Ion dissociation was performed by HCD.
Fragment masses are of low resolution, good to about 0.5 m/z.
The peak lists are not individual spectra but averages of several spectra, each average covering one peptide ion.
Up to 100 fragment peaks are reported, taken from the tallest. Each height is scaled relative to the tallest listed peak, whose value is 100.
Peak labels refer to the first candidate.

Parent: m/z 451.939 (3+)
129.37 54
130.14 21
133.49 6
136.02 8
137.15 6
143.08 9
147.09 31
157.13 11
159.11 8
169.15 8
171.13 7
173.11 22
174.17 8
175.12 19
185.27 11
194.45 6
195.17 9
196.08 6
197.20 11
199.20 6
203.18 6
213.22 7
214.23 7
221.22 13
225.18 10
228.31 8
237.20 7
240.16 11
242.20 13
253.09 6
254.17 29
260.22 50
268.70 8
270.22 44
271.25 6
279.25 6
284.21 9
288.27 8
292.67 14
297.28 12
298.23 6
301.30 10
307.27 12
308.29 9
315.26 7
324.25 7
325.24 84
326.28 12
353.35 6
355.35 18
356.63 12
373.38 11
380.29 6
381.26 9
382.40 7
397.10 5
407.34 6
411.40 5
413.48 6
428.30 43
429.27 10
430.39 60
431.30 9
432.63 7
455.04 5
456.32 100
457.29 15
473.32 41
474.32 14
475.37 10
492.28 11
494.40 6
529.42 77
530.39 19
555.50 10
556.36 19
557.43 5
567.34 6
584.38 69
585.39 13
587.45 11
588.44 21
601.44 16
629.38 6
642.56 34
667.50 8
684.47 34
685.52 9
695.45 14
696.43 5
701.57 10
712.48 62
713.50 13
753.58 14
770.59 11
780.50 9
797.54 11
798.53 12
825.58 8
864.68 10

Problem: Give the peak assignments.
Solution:
- 147.09: y1 +K
- 260.22: y2 +L
- 373.38: y3 +L
- 430.39: y4 +G
- 529.42: y5 +V
- 642.56: y6 +I
- 770.59: y7 +Q
- 254.17: b2 +RP
- 325.24: b3 +A
- 456.32: b4 +M
- 584.38: b5 +Q
- 292.67: b5 2+
- 712.48: b6 +Q
- 825.58: b7 +I
- 242.20: y2-H2O
- 355.35: y3-H2O
- 753.58: y7-NH3
- 237.20: b2-NH3
- 307.27: b3-H2O
- 567.34: b5-NH3
- 297.28: a3
- 556.36: a5
- 431.30: y4 iso1
- 457.29: b4 iso1
- 530.39: y5 iso1
- 585.39: b5 iso1
- 713.50: b6 iso1

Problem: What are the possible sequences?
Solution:
- RPAMQQIVGLLK	confident